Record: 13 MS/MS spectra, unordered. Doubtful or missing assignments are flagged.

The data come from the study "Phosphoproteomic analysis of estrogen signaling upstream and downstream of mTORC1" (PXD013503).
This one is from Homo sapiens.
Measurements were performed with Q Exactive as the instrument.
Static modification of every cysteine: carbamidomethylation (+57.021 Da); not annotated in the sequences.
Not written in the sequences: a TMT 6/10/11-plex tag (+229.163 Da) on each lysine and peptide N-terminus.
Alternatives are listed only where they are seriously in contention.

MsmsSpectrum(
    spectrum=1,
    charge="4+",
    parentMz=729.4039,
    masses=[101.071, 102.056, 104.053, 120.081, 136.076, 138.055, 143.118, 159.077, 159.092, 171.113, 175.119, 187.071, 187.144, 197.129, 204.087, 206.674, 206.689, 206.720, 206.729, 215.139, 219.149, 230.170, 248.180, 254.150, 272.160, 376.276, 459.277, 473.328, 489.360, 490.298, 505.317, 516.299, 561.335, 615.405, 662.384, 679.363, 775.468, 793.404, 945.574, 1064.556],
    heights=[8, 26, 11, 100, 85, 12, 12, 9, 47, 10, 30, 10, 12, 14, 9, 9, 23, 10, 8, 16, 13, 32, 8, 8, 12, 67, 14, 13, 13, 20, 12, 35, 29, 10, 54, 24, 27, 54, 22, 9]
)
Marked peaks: no ion series assigned
Sequence: no reliable match

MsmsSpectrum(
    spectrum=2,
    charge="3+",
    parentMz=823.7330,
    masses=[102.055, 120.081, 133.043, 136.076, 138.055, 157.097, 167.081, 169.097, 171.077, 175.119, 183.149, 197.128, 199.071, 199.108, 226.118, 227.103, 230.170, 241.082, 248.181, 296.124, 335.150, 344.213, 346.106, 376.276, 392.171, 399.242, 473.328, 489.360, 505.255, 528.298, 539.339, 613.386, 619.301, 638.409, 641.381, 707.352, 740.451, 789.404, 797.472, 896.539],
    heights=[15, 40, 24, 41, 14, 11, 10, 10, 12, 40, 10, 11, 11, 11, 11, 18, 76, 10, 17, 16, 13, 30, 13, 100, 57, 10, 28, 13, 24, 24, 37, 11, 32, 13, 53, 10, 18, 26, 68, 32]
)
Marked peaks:
* 175.119 = y1 +R
* 335.150 = y2 +C
* 392.171 = y3 +G
* 505.255 = y4 +L
* 619.301 = y5 +N
* 789.404 = y7 +GL
* 344.213 = b1 +N
* 528.298 = b3 +PS
* 641.381 = b4 +I
* 740.451 = b5 +V
* 797.472 = b6 +G
* 896.539 = b7 +V
* 613.386 = a4
* 157.097 = VG internal
* 133.043 = Imm-C(cam)
* 230.170 = tag ion
Sequence: NPSIVGVLCTDS(+79.97)QGLNLGCR - more likely than not / NPSIVGVLCT(+79.97)DSQGLNLGCR - less likely
These differ only in where the modification sits.
From protein: Ragulator complex protein LAMTOR5 (LAMTOR5, O43504)

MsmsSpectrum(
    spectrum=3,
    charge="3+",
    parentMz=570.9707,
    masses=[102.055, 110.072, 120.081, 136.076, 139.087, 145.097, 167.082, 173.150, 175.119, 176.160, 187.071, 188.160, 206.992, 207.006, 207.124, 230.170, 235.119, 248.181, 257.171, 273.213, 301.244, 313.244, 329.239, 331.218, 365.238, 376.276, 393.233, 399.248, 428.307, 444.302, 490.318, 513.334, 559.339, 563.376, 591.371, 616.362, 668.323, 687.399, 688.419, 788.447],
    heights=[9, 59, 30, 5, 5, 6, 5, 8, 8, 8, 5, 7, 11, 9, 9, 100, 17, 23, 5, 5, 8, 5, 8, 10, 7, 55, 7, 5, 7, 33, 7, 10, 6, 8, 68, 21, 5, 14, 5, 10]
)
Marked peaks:
* 376.276 = y1 +K
* 490.318 = y2 +N
* 331.218 = b1 +T
* 444.302 = b2 +I
* 591.371 = b3 +F
* 688.419 = b4 +P
* 668.323 = b10++
* 559.339 = y3-H3PO4
* 616.362 = y4-H3PO4
* 687.399 = y5-H3PO4
* 788.447 = y6-H3PO4
* 563.376 = a3
* 207.124 = PH-CO internal
* 235.119 = PH internal
* 110.072 = Imm-H
* 120.081 = Imm-F
* 230.170 = tag ion
Sequence: TIFPHTAGS(+79.97)NK - almost certain
Calculated mass: 1709.8908 Da
From protein: BAR/IMD domain-containing adapter protein 2-like 1 (BAIAP2L1, Q9UHR4)

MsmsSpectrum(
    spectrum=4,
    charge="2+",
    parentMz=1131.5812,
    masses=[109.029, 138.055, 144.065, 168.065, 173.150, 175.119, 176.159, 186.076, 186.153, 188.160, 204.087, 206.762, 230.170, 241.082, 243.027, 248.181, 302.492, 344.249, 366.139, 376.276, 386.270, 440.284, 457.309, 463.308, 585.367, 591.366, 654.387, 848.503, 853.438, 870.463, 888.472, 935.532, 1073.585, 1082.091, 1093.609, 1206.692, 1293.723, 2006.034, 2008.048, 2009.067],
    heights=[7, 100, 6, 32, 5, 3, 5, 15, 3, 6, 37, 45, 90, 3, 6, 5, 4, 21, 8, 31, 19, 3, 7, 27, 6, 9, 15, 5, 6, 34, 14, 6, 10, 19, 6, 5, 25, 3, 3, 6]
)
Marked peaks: no ion series assigned
Sequence: unknown

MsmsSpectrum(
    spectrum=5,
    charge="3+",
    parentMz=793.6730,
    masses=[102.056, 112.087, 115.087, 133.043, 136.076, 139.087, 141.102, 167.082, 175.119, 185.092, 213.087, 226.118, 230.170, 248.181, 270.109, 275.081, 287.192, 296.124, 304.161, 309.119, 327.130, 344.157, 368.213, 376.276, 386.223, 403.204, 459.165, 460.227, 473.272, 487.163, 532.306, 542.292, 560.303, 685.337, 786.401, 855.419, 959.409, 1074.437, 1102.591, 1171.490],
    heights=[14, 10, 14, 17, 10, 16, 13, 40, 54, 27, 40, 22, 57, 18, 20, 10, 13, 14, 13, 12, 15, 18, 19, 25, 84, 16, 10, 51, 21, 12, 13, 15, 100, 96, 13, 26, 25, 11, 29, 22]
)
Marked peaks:
* 175.119 = y1 +R
* 403.204 = y4 +GGN
* 460.227 = y5 +G
* 685.337 = y7 +PQ
* 959.409 = y10 +GGC
* 1074.437 = y11 +D
* 1171.490 = y12 +P
* 287.192 = b1 +G
* 473.272 = b2 +W
* 560.303 = b3 +S
* 786.401 = b5 +PE
* 542.292 = b3-H2O
* 855.419 = b6-H3PO4
* 532.306 = a3
* 167.082 = SP-H2O internal
* 185.092 = SP internal
* 213.087 = PD internal
* 226.118 = PQ internal
* 270.109 = PDG internal
* 275.081 = GGC internal
* 327.130 = PDGG internal
* 487.163 = PDGGC internal
* 102.056 = Imm-E
* 112.087 = Imm-R-NH3
* 133.043 = Imm-C(cam)
* 230.170 = tag ion
Sequence: GWSPES(+79.97)PSAPDGGCPQGGGNR - highly likely
Calculated mass: 2377.9950 Da
From protein: Protein GREB1 (GREB1, Q4ZG55)

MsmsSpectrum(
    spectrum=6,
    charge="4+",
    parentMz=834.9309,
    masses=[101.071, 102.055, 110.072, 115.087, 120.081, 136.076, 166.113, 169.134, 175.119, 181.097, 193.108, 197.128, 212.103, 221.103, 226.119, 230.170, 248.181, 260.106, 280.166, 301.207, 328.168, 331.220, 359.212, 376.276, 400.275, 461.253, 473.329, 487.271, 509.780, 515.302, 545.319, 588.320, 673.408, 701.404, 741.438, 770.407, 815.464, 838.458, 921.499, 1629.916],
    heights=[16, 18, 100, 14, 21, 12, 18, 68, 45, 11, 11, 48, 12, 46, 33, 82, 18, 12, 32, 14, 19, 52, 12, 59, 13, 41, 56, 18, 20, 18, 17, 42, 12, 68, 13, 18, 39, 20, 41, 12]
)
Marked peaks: no ion series assigned
Sequence: no peptide assigned

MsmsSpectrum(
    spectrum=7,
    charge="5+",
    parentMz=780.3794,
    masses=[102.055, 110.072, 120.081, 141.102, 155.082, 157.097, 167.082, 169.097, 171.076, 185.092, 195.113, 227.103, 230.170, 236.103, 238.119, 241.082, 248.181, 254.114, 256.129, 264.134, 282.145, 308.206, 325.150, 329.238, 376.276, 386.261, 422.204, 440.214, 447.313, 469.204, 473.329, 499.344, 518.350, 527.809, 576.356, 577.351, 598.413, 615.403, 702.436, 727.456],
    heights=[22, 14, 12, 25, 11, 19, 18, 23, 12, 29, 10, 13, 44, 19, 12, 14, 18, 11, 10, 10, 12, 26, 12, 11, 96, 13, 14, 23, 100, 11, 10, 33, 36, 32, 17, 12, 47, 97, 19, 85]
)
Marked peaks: no ion series assigned
Sequence: unidentified

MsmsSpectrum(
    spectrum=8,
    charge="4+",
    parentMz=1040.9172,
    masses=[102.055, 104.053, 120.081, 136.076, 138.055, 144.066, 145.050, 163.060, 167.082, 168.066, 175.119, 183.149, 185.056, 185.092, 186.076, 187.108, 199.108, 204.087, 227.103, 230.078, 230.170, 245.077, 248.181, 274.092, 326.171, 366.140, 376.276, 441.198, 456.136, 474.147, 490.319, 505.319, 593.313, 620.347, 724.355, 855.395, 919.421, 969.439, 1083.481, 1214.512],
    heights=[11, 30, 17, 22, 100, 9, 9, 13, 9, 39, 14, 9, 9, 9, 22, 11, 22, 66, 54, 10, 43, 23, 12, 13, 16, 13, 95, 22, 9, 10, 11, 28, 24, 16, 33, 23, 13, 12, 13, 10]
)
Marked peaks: no ion series assigned
Sequence: not identified

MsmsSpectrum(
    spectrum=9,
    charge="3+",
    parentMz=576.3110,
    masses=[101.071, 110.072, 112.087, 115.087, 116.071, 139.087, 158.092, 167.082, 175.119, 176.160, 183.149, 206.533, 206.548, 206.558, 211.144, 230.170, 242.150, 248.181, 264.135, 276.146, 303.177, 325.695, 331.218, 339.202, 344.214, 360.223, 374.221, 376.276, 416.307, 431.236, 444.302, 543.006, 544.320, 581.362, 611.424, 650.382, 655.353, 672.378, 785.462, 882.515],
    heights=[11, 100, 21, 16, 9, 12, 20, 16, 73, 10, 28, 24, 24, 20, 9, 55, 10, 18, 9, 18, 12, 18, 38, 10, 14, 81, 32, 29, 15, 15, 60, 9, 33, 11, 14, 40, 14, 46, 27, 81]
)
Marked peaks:
* 175.119 = y1 +R
* 303.177 = y2 +Q
* 431.236 = y3 +Q
* 544.320 = y4 +L
* 672.378 = y5 +Q
* 785.462 = y6 +L
* 882.515 = y7 +P
* 331.218 = b1 +T
* 444.302 = b2 +L
* 581.362 = b3 +H
* 158.092 = y1-NH3
* 655.353 = y5-NH3
* 650.382 = b4-H3PO4
* 325.695 = b4-H3PO4++
* 374.221 = b5-H3PO4++
* 416.307 = a2
* 183.149 = PL-CO internal
* 211.144 = PL internal
* 242.150 = LQ internal
* 339.202 = PLQ internal
* 101.071 = Imm-Q
* 110.072 = Imm-H
* 112.087 = Imm-R-NH3
* 230.170 = tag ion
Sequence: TLHS(+79.97)PPLQLQQR - almost certain
Calculated mass: 1725.9130 Da
From protein: Inositol hexakisphosphate and diphosphoinositol-pentakisphosphate kinase 1 (PPIP5K1, Q6PFW1)

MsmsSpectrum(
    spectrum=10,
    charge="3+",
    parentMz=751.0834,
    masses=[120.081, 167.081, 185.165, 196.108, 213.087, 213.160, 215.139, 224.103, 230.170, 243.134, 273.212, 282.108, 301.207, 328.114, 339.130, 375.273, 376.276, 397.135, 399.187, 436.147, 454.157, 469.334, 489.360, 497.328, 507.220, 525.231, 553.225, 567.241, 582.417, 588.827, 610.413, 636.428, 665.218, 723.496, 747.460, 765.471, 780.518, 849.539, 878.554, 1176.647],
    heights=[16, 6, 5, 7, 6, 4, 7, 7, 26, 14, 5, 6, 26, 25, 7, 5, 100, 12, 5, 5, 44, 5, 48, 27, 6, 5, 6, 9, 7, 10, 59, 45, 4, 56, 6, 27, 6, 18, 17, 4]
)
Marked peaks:
* 376.276 = y1 +K
* 489.360 = y2 +L
* 636.428 = y3 +F
* 765.471 = y4 +E
* 878.554 = y5 +L
* 301.207 = b1 +A
* 497.328 = b3 +PV
* 610.413 = b4 +I
* 723.496 = b5 +L
* 780.518 = b6 +G
* 747.460 = y4-H2O
* 849.539 = b7-H3PO4
* 1176.647 = b10-H3PO4
* 273.212 = a1
* 469.334 = a3
* 582.417 = a4
* 185.165 = VI-CO internal
* 213.087 = PD internal
* 213.160 = VI internal
* 215.139 = LE-CO internal
* 243.134 = LE internal
* 328.114 = PDD internal
* 120.081 = Imm-F
* 230.170 = tag ion
Sequence: APVILGS(+79.97)PDDVLEFLK - almost certain
Calculated mass: 2250.2318 Da
From protein: Fructose-1,6-bisphosphatase 1 (FBP1, P09467)

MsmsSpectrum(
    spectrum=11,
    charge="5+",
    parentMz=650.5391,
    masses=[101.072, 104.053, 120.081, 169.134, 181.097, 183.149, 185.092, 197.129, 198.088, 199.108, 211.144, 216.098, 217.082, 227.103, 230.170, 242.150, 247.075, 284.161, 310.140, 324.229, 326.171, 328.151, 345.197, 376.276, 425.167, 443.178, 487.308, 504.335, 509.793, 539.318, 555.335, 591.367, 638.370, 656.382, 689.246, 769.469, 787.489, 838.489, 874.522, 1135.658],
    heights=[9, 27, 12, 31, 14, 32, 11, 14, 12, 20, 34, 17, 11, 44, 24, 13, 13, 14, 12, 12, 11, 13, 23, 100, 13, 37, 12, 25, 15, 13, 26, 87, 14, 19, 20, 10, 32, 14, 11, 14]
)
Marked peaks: no ion series assigned
Sequence: unidentified

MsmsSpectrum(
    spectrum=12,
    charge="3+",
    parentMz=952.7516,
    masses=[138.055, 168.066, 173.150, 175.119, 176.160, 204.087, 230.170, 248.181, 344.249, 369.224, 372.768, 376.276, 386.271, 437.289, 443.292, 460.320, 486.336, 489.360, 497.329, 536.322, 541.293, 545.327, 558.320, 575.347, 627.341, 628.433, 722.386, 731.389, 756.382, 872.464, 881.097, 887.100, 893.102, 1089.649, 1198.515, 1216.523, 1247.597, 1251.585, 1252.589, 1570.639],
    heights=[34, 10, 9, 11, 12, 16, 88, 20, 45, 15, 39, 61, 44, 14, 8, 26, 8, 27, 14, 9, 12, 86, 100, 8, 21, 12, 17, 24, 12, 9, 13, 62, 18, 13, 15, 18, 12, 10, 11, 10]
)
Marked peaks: no ion series assigned
Sequence: unidentified

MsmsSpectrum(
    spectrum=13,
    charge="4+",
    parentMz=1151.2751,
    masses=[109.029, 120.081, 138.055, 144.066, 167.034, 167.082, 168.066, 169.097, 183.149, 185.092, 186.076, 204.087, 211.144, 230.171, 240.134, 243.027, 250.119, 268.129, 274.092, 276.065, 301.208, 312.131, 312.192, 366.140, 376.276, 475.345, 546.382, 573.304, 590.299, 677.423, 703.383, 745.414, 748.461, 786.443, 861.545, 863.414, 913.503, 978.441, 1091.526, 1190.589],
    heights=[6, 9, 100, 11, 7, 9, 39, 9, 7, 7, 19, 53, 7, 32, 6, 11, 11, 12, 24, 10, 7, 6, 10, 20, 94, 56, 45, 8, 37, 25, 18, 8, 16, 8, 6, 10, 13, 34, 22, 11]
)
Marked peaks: no ion series assigned
Sequence: no confident match